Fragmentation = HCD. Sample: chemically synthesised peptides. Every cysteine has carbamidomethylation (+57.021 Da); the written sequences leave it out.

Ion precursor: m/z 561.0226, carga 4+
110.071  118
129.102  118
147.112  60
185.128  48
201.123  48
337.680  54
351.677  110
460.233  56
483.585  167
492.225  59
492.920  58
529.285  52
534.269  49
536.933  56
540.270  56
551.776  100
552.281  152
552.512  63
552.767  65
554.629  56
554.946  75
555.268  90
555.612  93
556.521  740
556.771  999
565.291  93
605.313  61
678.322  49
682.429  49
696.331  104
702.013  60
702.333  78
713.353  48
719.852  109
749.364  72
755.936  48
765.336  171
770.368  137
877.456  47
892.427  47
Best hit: HQWIHTGEKPYVCIQCGK 0.90
Mods: only the fixed ones
Labelled peaks:
110.071  118 immonium H
129.102  118 y1-H2O
147.112  60 y1
185.128  48 ?
201.123  48 ?
337.680  54 ?
351.677  110 b5++
460.233  56 ?
483.585  167 ?
492.225  59 y4
492.920  58 b12+++
529.285  52 ?
534.269  49 ?
536.933  56 ?
540.270  56 ?
551.776  100 ?
552.281  152 ?
552.512  63 ?
552.767  65 ?
554.629  56 ?
554.946  75 ?
555.268  90 ?
555.612  93 ?
556.521  740 precursor-H2O++++
556.771  999 precursor-NH3++++
565.291  93 b4
605.313  61 y5
678.322  49 ?
682.429  49 ?
696.331  104 ?
702.013  60 y17+++
702.333  78 ?
713.353  48 ?
719.852  109 y12++
749.364  72 ?
755.936  48 ?
765.336  171 y6
770.368  137 y13++
877.456  47 ?
892.427  47 ?